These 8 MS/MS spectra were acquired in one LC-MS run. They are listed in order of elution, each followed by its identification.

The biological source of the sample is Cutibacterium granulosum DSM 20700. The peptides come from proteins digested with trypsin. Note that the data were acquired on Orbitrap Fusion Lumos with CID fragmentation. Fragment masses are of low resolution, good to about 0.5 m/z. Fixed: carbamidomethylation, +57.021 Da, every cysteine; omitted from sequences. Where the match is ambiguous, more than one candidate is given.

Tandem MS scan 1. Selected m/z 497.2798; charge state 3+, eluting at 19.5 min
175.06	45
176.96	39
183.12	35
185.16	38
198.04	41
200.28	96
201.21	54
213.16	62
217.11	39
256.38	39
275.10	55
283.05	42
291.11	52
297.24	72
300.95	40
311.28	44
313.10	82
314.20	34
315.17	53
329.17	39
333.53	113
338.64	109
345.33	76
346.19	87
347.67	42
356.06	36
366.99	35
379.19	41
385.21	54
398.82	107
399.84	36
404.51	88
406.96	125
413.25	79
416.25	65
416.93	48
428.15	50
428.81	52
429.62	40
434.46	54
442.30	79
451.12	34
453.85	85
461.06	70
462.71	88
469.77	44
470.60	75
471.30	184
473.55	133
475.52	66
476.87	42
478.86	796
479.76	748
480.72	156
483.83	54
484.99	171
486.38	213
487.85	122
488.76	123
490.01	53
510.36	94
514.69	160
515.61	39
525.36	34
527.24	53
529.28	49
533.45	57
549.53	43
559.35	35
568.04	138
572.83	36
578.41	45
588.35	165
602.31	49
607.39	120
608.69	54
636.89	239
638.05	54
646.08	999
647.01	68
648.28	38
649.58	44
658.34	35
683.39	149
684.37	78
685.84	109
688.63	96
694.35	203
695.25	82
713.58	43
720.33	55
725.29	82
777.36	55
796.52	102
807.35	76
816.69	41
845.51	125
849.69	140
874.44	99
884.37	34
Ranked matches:
* AKGVDLVISGHTHR, near certain
Matched intensity: 30%
From protein: 2',3'-cyclic-nucleotide 2'-phosphodiesterase (H641_09413, U1G9W0)
Order not shown by the fragments: A1-K2, G3-V4, G10-H11, T12-H13
Explained peaks:
- 175.06: y1
- 183.12: b2-NH3
- 200.28: b2
- 398.82: b8²⁺
- 404.51: y7²⁺
- 413.25: y3
- 453.85: y8²⁺
- 471.30: b5
- 510.36: y9²⁺
- 568.04: y10²⁺
- 607.39: y5
- 636.89: y12-H2O²⁺
- 646.08: y12²⁺
- 683.39: b7
- 684.37: b7 13C
- 694.35: y6
- 695.25: y6 13C
- 796.52: b8
- 807.35: y7

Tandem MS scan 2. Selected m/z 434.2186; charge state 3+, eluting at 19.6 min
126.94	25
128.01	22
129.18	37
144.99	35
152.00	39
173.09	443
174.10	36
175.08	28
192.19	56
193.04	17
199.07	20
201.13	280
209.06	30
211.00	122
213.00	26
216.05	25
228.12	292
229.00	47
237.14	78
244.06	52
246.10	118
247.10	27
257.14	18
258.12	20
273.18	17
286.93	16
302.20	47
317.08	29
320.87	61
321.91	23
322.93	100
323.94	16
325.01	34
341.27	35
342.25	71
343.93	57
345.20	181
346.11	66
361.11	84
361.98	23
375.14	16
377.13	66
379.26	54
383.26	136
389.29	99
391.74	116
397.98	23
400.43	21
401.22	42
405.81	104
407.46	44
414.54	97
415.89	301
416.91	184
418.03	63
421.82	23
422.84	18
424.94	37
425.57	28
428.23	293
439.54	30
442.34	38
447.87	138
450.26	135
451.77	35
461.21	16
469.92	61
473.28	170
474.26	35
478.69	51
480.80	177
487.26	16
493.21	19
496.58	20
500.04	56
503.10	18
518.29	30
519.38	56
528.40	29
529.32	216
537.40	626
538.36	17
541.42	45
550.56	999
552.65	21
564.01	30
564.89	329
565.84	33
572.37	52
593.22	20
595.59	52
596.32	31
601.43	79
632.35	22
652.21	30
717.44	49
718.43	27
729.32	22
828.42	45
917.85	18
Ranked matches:
* GDAYGHGAVQVAR, near certain
Matched intensity: 32%
Order not shown by the fragments: G1-D2, G5-A8, A12-R13
Explained peaks:
- 173.09: b2
- 216.05: a3
- 228.12: y2-H2O
- 244.06: b3
- 246.10: y2
- 345.20: y3
- 405.81: b9-H2O²⁺
- 414.54: b9²⁺
- 428.23: prec-H2O³⁺
- 447.87: y9²⁺
- 473.28: y4
- 474.26: y4 13C
- 478.69: b10²⁺
- 529.32: y10²⁺
- 564.89: y11²⁺
- 572.37: y5
- 729.32: b8
- 828.42: b9

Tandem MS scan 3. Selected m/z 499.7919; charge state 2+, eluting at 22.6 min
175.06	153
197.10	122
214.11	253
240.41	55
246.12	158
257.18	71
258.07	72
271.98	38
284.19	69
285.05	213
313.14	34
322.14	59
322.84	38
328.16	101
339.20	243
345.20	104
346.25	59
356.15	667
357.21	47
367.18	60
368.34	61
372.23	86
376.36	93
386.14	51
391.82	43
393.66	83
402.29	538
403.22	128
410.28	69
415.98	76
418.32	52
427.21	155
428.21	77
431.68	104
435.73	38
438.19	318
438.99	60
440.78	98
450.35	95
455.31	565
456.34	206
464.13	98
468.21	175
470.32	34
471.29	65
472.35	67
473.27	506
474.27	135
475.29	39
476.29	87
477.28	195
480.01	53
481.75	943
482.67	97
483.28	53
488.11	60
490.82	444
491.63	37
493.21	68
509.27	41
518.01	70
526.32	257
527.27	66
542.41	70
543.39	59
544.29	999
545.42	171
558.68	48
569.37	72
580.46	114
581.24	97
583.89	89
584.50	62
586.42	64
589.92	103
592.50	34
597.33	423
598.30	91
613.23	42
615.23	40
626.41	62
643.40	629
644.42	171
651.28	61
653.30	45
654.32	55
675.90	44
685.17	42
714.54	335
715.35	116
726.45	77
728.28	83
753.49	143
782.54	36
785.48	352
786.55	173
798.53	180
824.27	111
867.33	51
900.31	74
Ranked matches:
* VNAAVAAGVAR, near certain
Matched intensity: 64%
From protein: Dihydropteroate synthase (H641_05205, U1GF95)
Order not shown by the fragments: none
Explained peaks:
- 175.06: y1
- 197.10: b2-NH3
- 214.11: b2
- 246.12: y2
- 257.18: a3
- 285.05: b3
- 328.16: a4 or y3-NH3
- 339.20: b4-NH3
- 345.20: y3
- 356.15: b4
- 357.21: b4 13C
- 402.29: y4
- 403.22: y4 13C
- 427.21: a5
- 438.19: b5-NH3
- 438.99: b5-NH3 13C
- 450.35: y10²⁺
- 455.31: b5
- 456.34: b5 13C
- 473.27: y5
- 474.27: y5 13C
- 490.82: prec-H2O²⁺
- 509.27: b6-NH3
- 526.32: b6
- 544.29: y6
- 545.42: y6 13C
- 569.37: a7
- 597.33: b7
- 598.30: b7 13C
- 643.40: y7
- 644.42: y7 13C
- 654.32: b8
- 714.54: y8
- 715.35: y8 13C
- 753.49: b9
- 785.48: y9
- 786.55: y9 13C

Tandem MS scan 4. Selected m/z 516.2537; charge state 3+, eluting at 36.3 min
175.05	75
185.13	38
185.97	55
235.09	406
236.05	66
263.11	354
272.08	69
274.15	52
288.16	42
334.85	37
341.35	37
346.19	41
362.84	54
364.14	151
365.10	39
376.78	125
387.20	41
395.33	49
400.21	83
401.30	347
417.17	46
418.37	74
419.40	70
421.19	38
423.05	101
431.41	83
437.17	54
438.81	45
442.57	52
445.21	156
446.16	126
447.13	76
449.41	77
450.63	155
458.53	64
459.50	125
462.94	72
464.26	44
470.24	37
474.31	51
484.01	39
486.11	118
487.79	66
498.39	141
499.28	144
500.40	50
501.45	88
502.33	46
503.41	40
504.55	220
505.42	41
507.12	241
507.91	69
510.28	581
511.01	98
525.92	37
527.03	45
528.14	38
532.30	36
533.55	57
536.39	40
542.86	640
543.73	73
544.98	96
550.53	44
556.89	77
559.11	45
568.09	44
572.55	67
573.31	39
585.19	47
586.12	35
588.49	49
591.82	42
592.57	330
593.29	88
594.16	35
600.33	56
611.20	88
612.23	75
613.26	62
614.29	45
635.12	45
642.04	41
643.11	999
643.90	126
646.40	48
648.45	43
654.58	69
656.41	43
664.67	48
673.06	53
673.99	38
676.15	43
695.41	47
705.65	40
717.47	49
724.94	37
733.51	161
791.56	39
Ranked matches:
* DFTVNAM[Oxidation]ALHAANR, near certain
Matched intensity: 42%
Order not shown by the fragments: D1-F2, A8-H10, A11-N13
Explained peaks:
- 175.05: y1
- 235.09: a2
- 263.11: b2
- 364.14: b3
- 365.10: b3 13C
- 376.78: y7²⁺
- 431.41: y4
- 445.21: b4-H2O
- 450.63: y8²⁺
- 486.11: y9²⁺
- 510.28: prec-H2O³⁺
- 542.86: y10²⁺
- 592.57: y11²⁺
- 643.11: y12²⁺

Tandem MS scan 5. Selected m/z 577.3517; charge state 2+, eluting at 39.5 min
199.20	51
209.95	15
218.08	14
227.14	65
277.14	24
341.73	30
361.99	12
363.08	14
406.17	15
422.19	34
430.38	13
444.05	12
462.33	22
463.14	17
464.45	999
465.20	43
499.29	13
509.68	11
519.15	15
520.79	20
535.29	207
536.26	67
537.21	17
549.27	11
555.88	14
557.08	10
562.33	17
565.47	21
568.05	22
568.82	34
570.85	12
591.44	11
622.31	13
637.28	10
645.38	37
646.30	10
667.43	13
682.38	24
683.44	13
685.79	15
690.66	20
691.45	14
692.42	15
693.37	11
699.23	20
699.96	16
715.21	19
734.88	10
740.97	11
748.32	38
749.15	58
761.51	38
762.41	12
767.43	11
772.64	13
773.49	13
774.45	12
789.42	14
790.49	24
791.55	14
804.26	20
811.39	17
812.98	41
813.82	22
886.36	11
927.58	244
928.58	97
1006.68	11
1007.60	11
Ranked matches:
* LLPNAAGSLVAK, near certain
Matched intensity: 52%
From protein: Phosphoglycerate kinase (pgk, U1F9C7)
Order not shown by the fragments: P3-A5, A6-K12
Explained peaks:
- 199.20: a2
- 227.14: b2
- 464.45: y10²⁺
- 645.38: y7
- 646.30: y7 13C
- 927.58: y10
- 928.58: y10 13C

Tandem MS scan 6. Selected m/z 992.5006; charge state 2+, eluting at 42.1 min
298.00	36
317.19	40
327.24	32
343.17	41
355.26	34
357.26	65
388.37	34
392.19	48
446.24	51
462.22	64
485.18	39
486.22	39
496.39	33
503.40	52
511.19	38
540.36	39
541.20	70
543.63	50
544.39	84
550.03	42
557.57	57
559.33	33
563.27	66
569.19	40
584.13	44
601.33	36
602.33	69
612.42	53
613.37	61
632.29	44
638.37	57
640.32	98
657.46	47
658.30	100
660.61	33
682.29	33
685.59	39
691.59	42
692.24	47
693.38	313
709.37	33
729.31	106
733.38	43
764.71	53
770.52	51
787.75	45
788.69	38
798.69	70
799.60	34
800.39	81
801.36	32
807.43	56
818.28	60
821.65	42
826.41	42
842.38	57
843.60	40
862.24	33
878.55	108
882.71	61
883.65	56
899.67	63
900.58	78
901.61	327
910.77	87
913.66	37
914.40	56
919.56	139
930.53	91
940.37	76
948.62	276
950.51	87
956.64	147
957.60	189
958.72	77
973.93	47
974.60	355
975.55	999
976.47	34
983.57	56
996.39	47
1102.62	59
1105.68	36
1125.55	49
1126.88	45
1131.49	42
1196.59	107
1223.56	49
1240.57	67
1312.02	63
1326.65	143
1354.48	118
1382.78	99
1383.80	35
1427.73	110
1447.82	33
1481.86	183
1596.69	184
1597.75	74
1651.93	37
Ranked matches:
* AVAEWTSHNEAWVDKLK, near certain
Matched intensity: 21%
From protein: Glycine/betaine ABC transporter substrate-binding protein (L860_02940, A0A9X5LWR2)
Order not shown by the fragments: A1-E4, S7-H8, K15-L16
Explained peaks:
- 343.17: a4
- 388.37: y3
- 503.40: y4
- 602.33: y5
- 640.32: b6-H2O
- 658.30: b6
- 770.52: y6-H2O
- 807.43: y13²⁺
- 919.56: b16²⁺
- 996.39: b9
- 1102.62: y9
- 1125.55: b10
- 1196.59: b11
- 1326.65: y11
- 1382.78: b12
- 1383.80: b12 13C
- 1427.73: y12
- 1481.86: b13
- 1596.69: b14
- 1597.75: b14 13C

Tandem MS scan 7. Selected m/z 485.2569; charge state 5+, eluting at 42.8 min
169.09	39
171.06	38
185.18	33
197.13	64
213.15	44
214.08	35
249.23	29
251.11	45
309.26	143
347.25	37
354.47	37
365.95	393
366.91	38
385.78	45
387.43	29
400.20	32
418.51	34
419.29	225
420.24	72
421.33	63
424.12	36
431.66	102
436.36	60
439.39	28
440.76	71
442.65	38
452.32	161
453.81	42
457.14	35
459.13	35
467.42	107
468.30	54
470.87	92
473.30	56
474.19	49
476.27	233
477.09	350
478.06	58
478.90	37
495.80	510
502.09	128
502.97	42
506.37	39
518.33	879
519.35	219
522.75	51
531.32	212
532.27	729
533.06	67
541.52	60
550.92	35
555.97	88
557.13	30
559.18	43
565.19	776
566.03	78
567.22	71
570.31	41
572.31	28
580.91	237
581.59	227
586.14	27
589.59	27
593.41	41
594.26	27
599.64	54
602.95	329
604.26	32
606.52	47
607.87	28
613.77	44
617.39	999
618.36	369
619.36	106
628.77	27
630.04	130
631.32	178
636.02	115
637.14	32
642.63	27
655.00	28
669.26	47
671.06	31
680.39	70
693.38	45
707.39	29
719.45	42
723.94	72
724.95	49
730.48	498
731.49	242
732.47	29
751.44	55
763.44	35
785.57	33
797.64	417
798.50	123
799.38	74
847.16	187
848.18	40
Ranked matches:
* HKPQYAPHVDTGDFVIVVNASK, very likely
Matched intensity: 53%
From protein: Large ribosomal subunit protein uL13 (rplM, U1G9I8)
Order not shown by the fragments: H1-F14, N19-K22
Explained peaks:
- 309.26: y6²⁺
- 365.95: y7²⁺
- 419.29: y4
- 420.24: y4 13C
- 518.33: y5
- 519.35: y5 13C
- 532.27: b14³⁺
- 565.19: b15³⁺
- 602.95: b16³⁺
- 617.39: y6
- 618.36: y6 13C
- 636.02: b17³⁺
- 730.48: y7
- 731.49: y7 13C
- 797.64: b14²⁺
- 847.16: b15²⁺

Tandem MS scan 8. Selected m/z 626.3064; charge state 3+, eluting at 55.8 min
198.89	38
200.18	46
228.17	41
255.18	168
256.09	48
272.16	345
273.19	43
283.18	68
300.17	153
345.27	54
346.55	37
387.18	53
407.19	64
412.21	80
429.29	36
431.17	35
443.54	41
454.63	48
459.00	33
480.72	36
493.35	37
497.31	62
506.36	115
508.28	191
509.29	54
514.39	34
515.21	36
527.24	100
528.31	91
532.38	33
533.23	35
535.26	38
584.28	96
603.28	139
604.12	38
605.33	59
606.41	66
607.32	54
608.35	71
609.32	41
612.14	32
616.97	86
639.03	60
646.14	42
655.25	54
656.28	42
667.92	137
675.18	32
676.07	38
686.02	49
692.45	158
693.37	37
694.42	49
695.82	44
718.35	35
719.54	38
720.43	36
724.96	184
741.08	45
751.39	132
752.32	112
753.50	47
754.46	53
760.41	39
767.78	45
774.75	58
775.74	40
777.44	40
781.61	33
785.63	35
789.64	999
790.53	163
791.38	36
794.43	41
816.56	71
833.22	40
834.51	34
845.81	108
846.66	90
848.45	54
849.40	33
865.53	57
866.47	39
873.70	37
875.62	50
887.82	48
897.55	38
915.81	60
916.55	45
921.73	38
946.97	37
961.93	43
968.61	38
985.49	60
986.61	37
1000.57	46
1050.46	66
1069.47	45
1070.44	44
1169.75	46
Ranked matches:
* WIEDGAGHYGVWVYPK, near certain
Matched intensity: 34%
Order not shown by the fragments: D4-A6, G7-V11, W12-V13, Y14-K16
Explained peaks:
- 272.16: a2
- 300.17: b2
- 407.19: y3
- 429.29: b3
- 506.36: y4 or y8²⁺
- 584.28: b11-H2O²⁺ or b5-NH3
- 603.28: y10²⁺
- 692.45: y5
- 693.37: y5 13C
- 724.96: y13²⁺
- 789.64: y14²⁺
- 845.81: y15²⁺